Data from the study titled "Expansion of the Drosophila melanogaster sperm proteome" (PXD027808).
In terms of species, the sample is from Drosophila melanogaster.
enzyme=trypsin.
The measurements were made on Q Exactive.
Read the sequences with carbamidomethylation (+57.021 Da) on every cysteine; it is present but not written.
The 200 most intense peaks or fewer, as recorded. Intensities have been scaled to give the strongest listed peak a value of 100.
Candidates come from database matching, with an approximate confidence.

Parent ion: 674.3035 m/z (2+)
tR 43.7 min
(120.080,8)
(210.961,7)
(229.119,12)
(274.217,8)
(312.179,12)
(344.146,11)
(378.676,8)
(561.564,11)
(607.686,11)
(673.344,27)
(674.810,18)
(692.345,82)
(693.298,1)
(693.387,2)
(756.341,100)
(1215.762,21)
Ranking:
  LDDFTPM[Oxidation]AEHR [strong]
Mods: oxidation on M7; Theoretical neutral mass: 1346.5925 Da; Protein match: Dynein-1, subspecies f (Dhc98D, Q9VAV5); Position in protein: 548-558; Species: Drosophila melanogaster
Annotation: 120.080 (immonium F), 229.119 (b2+), 312.179 (y2+), 344.146 (b3+), 378.676 (y6++), 692.345 (y6-CH4SO+), 756.341 (y6+)